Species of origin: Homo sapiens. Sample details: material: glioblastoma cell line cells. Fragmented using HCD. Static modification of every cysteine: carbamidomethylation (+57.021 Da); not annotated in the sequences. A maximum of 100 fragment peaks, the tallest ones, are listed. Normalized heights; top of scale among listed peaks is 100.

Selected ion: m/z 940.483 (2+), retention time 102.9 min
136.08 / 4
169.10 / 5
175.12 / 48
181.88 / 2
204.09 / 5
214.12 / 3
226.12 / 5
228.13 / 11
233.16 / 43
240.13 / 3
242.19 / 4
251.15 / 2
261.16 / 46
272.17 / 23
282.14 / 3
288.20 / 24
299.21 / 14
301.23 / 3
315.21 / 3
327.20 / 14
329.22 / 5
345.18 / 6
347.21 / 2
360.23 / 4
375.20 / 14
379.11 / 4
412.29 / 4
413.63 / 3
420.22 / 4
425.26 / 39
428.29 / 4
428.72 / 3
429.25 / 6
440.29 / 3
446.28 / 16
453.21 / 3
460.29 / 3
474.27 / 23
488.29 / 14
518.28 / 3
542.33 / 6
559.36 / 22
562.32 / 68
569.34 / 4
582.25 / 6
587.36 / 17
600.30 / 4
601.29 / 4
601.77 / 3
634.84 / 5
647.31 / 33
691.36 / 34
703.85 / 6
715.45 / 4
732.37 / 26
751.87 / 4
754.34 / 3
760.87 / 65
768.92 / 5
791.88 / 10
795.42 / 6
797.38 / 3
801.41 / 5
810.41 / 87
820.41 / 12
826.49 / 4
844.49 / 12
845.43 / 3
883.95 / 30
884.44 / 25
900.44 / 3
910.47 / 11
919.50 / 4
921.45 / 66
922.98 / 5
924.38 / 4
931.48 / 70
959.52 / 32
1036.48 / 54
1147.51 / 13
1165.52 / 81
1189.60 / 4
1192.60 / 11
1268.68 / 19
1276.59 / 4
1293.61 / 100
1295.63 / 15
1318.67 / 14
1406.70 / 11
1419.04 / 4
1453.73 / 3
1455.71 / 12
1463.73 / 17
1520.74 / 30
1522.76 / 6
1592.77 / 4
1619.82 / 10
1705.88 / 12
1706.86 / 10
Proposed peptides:
1) LFVGGIKEDTEEHHLR (prob. 50%)
2) IFVGGIKEDTEEHHLR (prob. 50%)
Leucine and isoleucine cannot be told apart here.
Neutral mass: 1878.951 Da
Peak assignments (first sequence):
- 175.12: y1
- 214.12: int(VGG)
- 228.13: int(GGI)
- 233.16: a2
- 242.19: int(IK)
- 261.16: b2
- 288.20: y2
- 299.21: int(GIK)
- 327.20: int(VGGI)
- 360.23: b3
- 425.26: y3
- 446.28: a5
- 474.27: b5
- 559.36: a6
- 562.32: y4
- 569.34: b6-H2O
- 587.36: b6
- 647.31: y10^2
- 691.36: y5
- 703.85: y11^2
- 715.45: b7
- 732.37: y12^2
- 751.87: y13-H2O^2
- 760.87: y13^2
- 801.41: y14-H2O^2
- 810.41: y14^2
- 820.41: y6
- 844.49: b8
- 883.95: y15^2
- 921.45: y7
- 931.48: prec-H2O^2
- 959.52: b9
- 1036.48: y8
- 1147.51: y9-H2O
- 1165.52: y9
- 1189.60: b11
- 1276.59: y10-NH3
- 1293.61: y10
- 1406.70: y11
- 1455.71: b13
- 1463.73: y12
- 1520.74: y13
- 1592.77: b14
- 1619.82: y14